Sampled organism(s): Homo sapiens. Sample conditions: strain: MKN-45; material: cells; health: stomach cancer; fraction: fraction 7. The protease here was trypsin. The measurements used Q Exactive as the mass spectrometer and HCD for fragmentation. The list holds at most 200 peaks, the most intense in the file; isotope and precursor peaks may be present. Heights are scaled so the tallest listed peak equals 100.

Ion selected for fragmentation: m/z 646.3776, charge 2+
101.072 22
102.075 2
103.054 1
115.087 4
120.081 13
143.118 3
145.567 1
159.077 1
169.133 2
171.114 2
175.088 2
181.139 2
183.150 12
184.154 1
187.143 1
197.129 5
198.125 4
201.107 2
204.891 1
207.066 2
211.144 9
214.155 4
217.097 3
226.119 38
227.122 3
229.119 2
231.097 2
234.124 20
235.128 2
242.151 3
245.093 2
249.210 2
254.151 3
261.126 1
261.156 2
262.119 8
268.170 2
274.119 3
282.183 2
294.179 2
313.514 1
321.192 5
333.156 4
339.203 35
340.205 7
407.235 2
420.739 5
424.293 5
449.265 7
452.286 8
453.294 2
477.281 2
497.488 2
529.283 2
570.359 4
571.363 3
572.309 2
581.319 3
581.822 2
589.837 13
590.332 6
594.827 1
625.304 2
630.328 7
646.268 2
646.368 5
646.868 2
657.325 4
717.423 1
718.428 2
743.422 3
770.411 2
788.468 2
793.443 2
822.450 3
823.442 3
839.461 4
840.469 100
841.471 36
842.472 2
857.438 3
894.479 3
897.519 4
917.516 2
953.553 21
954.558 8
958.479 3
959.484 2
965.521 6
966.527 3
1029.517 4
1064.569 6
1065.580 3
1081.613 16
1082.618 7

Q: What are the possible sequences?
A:
#1 LPQLPITNFSR(+6) - 0.99

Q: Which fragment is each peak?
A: 101.072 immonium Q; 102.075 immonium Q isotope; 120.081 immonium F; 181.139 y1; 183.150 a2; 184.154 a2 isotope; 198.125 internal PQ-CO; 211.144 b2; 214.155 internal QL-CO; 226.119 internal PQ; 227.122 internal PQ isotope; 234.124 internal NF-CO; 235.128 internal NF-CO isotope; 242.151 internal QL; 262.119 internal NF; 268.170 y2; 321.192 b3-H2O; 339.203 b3; 340.205 b3 isotope; 420.739 y7++; 424.293 a4; 452.286 b4; 453.294 b4 isotope; 477.281 y8++; 529.283 y4; 581.319 y10-NH3++; 581.822 y10-NH3++ isotope; 589.837 y10++; 630.328 y5; 743.422 y6; 822.450 y7-H2O; 823.442 y7-NH3; 840.469 y7; 841.471 y7 isotope; 842.472 y7 2nd isotope; 953.553 y8; 954.558 y8 isotope; 1081.613 y9; 1082.618 y9 isotope

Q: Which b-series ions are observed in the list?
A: b2, b3 and b4.

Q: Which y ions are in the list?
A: y1, y2, y4, y5, y6, y7, y8, y9 and y10.

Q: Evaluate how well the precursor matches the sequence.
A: Calculated m/z 646.3769 implies an error of +1.2 ppm.

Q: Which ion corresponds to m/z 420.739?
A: Peak m/z 420.739 -> y7++: the last 7 residues (PITNFSR), charge 2+.